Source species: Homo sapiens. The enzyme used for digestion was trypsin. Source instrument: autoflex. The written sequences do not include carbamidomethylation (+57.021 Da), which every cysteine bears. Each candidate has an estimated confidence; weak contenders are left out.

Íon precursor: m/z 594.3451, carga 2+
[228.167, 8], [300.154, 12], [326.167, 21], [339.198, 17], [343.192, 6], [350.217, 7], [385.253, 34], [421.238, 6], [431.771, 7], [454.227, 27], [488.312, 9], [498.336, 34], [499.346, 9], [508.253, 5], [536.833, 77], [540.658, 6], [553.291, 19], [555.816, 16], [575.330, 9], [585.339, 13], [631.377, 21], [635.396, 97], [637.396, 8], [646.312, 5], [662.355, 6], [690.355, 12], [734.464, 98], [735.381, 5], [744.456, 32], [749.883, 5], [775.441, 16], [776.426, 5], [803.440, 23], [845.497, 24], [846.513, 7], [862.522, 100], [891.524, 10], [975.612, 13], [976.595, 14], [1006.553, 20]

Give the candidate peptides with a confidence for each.
DPLQVHLPLR
ID confidence: 0.99

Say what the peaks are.
ion	m/z
b3	326.167
internal PLQ	339.198
internal VHL	350.217
y3	385.253
y7++	431.771
b4	454.227
y8++	488.312
y4	498.336
y9++	536.833
b5	553.291
internal PLQVH	575.330
precursor-H2O++	585.339
y5	635.396
a6	662.355
b6	690.355
y6	734.464
a7	775.441
b7	803.440
y7-NH3	845.497
y7	862.522
y8	975.612

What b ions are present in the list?
b3, b4, b5, b6 and b7.

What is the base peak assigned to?
At m/z 862.522: y7, corresponding to the last 7 residues (QVHLPLR), charge 1+.

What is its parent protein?
Calcium uniporter protein, mitochondrial (MCU, Q8NE86), residues 336 to 345.

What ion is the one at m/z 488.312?
m/z 488.312 corresponds to y8++, i.e. the last 8 residues (LQVHLPLR), charge 2+.